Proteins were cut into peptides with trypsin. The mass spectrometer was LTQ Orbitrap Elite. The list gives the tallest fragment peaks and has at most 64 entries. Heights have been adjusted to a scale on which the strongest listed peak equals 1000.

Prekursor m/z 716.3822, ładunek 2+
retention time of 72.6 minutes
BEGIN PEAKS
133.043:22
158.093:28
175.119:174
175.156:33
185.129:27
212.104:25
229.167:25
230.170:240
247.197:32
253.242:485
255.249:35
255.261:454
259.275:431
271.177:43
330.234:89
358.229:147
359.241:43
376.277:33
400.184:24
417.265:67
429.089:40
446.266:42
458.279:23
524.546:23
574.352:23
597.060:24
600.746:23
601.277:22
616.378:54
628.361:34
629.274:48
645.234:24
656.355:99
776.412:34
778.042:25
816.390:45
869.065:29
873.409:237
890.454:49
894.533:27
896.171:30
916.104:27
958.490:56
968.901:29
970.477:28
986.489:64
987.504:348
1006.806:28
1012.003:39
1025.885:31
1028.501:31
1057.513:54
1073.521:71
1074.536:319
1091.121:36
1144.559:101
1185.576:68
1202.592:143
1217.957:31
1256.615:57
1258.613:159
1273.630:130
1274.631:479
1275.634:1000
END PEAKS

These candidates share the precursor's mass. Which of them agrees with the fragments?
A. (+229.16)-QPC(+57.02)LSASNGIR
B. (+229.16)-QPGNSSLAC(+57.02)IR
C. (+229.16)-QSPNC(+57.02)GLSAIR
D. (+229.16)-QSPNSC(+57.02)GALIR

Answer: C
Tally of matched b and y ions: 4 for A, 4 for B, 15 for C and 8 for D.

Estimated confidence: 0.99
Peak assignments: {"987.504": "y9", "1074.536": "y10", "230.170": "tag ion", "873.409": "b6", "175.119": "y1", "358.229": "b1", "1144.559": "b9", "656.355": "b4", "330.234": "a1", "1073.521": "b8", "417.265": "a2", "986.489": "b7", "616.378": "y6", "1057.513": "y10-NH3", "890.454": "y8", "629.274": "int. PNC(+57.02)GLS", "816.390": "b5", "359.241": "y3", "271.177": "y2-NH3", "446.266": "y4", "776.412": "y7", "628.361": "a4", "158.093": "y1-NH3", "970.477": "y9-NH3", "133.043": "immonium C(cam)"}